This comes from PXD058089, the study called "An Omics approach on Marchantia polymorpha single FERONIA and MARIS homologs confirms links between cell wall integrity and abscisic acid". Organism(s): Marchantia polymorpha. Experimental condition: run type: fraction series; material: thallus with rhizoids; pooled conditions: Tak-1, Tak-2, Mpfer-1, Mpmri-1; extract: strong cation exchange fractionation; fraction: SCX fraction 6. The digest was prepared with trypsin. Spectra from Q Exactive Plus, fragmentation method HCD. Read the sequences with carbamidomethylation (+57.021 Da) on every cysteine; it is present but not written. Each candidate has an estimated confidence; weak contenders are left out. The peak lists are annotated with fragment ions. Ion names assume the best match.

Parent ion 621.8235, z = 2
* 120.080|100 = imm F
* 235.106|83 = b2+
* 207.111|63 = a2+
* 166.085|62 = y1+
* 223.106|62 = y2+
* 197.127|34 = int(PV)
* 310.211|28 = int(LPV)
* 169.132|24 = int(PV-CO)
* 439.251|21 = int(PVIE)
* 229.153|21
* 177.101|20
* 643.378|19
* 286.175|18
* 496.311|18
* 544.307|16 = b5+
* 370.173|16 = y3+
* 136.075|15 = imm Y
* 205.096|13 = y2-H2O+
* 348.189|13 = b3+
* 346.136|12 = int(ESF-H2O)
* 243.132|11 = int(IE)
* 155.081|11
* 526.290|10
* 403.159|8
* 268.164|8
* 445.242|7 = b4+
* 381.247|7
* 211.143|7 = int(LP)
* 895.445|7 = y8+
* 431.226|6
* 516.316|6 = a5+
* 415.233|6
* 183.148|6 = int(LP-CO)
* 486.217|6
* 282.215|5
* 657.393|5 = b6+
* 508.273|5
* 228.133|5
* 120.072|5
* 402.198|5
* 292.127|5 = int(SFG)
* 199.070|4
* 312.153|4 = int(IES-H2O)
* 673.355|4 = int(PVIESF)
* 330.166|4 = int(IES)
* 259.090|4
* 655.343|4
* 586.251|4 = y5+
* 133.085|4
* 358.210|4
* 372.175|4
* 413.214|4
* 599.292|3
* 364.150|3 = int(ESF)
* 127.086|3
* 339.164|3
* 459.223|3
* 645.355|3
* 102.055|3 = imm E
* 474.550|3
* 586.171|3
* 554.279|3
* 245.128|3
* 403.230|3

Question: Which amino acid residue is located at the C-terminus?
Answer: Phenylalanine [F].

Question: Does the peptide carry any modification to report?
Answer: Modifications to report: none.

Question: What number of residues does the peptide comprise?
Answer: A total of 11 residues.

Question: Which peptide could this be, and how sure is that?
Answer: AYLPVIESFGF
Probability: 99%
Alternatives: none

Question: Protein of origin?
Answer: Tr-type G domain-containing protein (AXG93_1040s1360, A0A176VGF7), residues 771 to 781.